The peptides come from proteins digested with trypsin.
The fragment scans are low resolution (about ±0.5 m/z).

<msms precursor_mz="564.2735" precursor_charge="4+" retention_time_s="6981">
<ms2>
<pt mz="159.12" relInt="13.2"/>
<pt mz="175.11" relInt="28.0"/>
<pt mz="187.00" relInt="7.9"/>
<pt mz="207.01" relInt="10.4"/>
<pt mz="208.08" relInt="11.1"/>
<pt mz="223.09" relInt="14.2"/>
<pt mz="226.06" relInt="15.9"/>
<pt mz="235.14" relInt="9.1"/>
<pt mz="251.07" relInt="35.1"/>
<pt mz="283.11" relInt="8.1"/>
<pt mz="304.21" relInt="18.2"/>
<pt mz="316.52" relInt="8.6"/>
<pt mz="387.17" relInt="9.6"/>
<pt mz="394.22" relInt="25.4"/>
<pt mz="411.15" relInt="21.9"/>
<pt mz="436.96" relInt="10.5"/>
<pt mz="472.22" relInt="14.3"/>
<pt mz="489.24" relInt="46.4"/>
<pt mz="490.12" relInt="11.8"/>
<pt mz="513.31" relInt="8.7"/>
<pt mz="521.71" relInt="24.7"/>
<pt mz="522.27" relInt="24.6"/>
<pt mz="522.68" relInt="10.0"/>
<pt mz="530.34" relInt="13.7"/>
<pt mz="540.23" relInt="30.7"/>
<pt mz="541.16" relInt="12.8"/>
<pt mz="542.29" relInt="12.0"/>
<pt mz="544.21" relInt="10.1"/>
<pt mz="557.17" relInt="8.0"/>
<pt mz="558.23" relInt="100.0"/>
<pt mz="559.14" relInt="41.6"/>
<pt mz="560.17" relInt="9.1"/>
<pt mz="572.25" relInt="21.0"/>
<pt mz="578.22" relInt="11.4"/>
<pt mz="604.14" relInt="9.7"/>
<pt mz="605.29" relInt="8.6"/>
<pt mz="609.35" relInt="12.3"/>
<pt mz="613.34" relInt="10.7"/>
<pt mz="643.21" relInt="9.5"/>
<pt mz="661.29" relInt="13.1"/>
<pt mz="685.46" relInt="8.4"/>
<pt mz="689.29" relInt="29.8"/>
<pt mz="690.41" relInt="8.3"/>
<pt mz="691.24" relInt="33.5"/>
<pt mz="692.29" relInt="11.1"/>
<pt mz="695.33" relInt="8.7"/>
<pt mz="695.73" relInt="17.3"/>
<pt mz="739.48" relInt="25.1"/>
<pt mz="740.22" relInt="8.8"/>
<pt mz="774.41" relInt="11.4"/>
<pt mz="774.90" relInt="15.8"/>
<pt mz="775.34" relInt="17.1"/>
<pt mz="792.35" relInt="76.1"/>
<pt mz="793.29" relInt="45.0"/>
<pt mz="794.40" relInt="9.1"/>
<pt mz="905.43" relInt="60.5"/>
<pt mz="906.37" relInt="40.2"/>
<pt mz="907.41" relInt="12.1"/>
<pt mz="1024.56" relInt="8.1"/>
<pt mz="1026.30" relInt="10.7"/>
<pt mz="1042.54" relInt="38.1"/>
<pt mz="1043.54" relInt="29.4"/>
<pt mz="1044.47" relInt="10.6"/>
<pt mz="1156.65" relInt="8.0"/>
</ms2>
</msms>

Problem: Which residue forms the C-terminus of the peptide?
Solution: Arginine, i.e. R.

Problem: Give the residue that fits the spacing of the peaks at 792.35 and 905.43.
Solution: The gap comes to 113.08. The residue that fits is leucine or isoleucine (L/I), residue mass 113.08.

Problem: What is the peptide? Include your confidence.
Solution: EGNKFMASSFLHLTSDQWR (high, 99%)

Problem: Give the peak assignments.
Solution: 159.12 (Imm-W); 175.11 (y1); 187.00 (b2); 283.11 (b3-H2O); 411.15 (b4-H2O); 472.22 (y3-NH3); 489.24 (y3); 490.12 (y3 M+1); 521.71 (y8 2+); 558.23 (b5-H2O); 559.14 (b5-H2O M+1); 578.22 (y9 2+); 604.14 (y4); 689.29 (b6-H2O); 690.41 (b6-H2O M+1); 691.24 (y5); 692.29 (y5 M+1); 695.33 (y11 2+); 774.41 (y13 2+ or y6-H2O); 775.34 (y6-NH3); 792.35 (y6); 793.29 (y6 M+1); 905.43 (y7); 906.37 (y7 M+1); 1042.54 (y8); 1043.54 (y8 M+1)

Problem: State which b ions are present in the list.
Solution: b2.

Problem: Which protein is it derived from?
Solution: Ig lambda-2 chain C region (Iglc2, P01844), residues 60 to 78.

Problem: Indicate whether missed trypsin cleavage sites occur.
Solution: Cleavage was missed after K4, for a total of 1.

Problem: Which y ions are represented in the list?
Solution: y1, y3, y4, y5, y6, y7, y8, y9 and y11.